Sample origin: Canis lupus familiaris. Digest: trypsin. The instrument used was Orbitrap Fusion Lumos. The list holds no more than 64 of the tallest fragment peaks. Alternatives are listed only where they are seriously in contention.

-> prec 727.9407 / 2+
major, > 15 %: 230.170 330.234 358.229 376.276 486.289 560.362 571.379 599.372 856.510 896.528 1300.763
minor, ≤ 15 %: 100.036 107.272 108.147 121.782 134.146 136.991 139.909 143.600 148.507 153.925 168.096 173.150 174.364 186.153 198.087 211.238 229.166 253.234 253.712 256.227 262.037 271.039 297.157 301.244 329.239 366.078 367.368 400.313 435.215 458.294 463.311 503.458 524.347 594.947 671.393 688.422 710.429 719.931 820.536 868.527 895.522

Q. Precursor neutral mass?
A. Neutral mass: 1453.867 Da; formula: (m/z − 1.00728) × 2.

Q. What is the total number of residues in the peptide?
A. A total of 9 residues.

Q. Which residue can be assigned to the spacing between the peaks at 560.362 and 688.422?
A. Gap: 128.060 | Match: glutamine (Q) | Residue mass: 128.059

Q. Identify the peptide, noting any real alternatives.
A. (+229.16)-QQLPAQPSK(+229.16) (confidence 99%)

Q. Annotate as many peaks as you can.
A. 230.170 is intact tag; 297.157 is int(PAQ); 330.234 is a1; 358.229 is b1; 376.276 is y1; 458.294 is a2; 463.311 is y2; 486.289 is b2; 560.362 is y3; 571.379 is a3; 599.372 is b3; 671.393 is y4-NH3; 688.422 is y4; 856.510 is y6; 895.522 is b6

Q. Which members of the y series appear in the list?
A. y1, y2, y3, y4 and y6.

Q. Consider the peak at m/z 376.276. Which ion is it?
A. m/z 376.276, ion y1, the last residue (K), charge 1+.

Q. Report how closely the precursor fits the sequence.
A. m/z (calc) = 727.9402; error = +0.7 ppm.

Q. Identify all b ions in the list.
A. b1, b2, b3 and b6.